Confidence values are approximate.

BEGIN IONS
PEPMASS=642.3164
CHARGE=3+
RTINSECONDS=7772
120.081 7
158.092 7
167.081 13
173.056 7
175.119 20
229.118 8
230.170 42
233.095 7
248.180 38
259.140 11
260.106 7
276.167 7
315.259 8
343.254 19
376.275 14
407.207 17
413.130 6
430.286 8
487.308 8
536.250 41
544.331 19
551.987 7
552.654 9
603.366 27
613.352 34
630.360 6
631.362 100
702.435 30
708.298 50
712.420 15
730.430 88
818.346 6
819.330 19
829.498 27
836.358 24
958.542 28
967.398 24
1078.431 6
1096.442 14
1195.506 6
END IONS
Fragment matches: y1 = 175.119; y2 = 276.167; y3 = 407.207; y4 = 536.250; y6 = 708.298; y7 = 836.358; y8 = 967.398; y9 = 1096.442; y10 = 1195.506; b1 = 343.254; b2 = 430.286; b3 = 487.308; b4 = 544.331; b5 = 631.362; b6 = 730.430; b7 = 829.498; b8 = 958.542; y1-NH3 = 158.092; y2-NH3 = 259.140; y7-H2O = 818.346; y7-NH3 = 819.330; y9-H2O = 1078.431; b5-H2O = 613.352; b6-H2O = 712.420; a1 = 315.259; a5 = 603.366; a6 = 702.435; int GD = 173.056; int VE = 229.118; int MT = 233.095; int MQ = 260.106; intact tag = 230.170
Best match: (tmt)-ISGGSVVEMQGDEMTR
ID confidence: 0.99
Alternative assignments: none found
Elemental formula: C75[13C]4H134N21[15N]O29S2; Calculated monoisotopic mass: 1923.9233 Da; Mass error: +2.1 ppm; Matched intensity: 88%; Backbone bonds with an ion: 14 of 15; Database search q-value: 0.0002

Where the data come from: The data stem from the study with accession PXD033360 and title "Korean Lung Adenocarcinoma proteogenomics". The sample derives from Homo sapiens. Sample details: material: lung tissue; clinical group: never-smoker lung adenocarcinoma without EGFR or ALK alteration; extract: tryptic peptides, high-pH reversed-phase fraction, global proteome; fraction: 4. Protease: trypsin. Recorded with HCD fragmentation (instrument: Q Exactive).